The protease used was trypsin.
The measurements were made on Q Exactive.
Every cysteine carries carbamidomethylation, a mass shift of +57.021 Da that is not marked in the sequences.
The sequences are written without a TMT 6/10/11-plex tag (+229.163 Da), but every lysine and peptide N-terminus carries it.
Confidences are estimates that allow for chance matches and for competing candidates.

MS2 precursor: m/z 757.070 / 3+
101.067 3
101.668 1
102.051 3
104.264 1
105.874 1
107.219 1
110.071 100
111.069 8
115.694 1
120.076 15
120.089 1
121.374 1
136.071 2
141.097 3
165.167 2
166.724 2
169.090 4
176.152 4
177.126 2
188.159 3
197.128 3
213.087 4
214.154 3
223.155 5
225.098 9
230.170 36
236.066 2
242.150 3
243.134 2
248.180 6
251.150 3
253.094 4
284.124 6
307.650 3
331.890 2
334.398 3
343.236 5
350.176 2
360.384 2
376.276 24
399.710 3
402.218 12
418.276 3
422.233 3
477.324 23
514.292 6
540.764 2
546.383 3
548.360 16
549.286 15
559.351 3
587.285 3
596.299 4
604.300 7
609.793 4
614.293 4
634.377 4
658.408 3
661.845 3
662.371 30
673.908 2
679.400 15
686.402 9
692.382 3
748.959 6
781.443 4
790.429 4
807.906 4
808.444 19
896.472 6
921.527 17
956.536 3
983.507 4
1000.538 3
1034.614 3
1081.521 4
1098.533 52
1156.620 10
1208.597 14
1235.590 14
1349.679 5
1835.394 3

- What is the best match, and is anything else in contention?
  GDFLFSSDHLIEMATK
P(correct): 99%

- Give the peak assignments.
  immonium H at 110.07; internal HL-28 at 223.16; internal DH-28 at 225.10; intact tag at 230.17; internal IE at 243.13; internal HL at 251.15; internal DH at 253.09; y(1) at 376.28; b(2) at 402.22; y(2) at 477.32; y(3) at 548.36; b(3) at 549.29; a(4) at 634.38; b(4) at 662.37; y(4) at 679.40; y(5)-18 at 790.43; y(5) at 808.44; b(6) at 896.47; y(6) at 921.53; b(7) at 983.51; y(7) at 1034.61; b(8) at 1098.53; b(9) at 1235.59